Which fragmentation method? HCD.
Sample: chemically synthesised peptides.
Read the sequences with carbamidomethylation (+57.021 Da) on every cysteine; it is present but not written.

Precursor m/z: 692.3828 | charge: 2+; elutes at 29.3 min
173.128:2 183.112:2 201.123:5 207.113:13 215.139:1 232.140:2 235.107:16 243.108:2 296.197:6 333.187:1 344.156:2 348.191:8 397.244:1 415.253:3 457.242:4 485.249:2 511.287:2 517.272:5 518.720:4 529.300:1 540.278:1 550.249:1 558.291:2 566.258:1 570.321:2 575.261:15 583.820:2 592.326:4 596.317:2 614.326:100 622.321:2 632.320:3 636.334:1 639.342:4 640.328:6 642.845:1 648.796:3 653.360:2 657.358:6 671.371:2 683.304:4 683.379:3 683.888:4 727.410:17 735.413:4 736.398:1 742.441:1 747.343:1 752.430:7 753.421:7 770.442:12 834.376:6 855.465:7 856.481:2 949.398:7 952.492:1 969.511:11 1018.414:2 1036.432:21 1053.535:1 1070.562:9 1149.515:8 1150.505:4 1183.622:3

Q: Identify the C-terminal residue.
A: Arginine, R.

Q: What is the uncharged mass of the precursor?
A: 1382.751 Da, the result of (m/z minus 1.00728) times 2.

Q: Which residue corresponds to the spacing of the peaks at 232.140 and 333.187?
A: Gap 101.047: threonine (T), residue mass 101.048.

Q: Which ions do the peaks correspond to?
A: {"232.140": "y2+", "333.187": "y3+", "517.272": "y5+", "614.326": "y6+", "727.410": "y7+", "855.465": "y8+", "969.511": "y9+", "1070.562": "y10+", "592.326": "y11++", "642.845": "y12++", "201.123": "b2+", "415.253": "b4+", "529.300": "b5+", "657.358": "b6+", "770.442": "b7+", "596.317": "y6-H2O+", "952.492": "y9-NH3+", "1053.535": "y10-NH3+", "583.820": "y11-NH3++", "183.112": "b2-H2O+", "296.197": "b3-H2O+", "397.244": "b4-H2O+", "511.287": "b5-H2O+", "639.342": "b6-H2O+", "640.328": "b6-NH3+", "752.430": "b7-H2O+", "753.421": "b7-NH3+", "173.128": "a2+", "742.441": "a7+", "683.379": "parent-H2O++", "215.139": "internal-TL", "243.108": "internal-NQ", "344.156": "internal-TNQ", "457.242": "internal-LTNQ"}

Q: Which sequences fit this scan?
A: VTLTNQLPPSTGR
Confidence: 99%
Likely interfering peptide: SFLSDSDFHNSK [z=2] - b2+ 235.107, b3+ 348.191, y4+ 485.249, b5+ 550.249, y6+ 747.343, y7+ 834.376, y8+ 949.398, b9+ 1036.432, y10+ 1149.515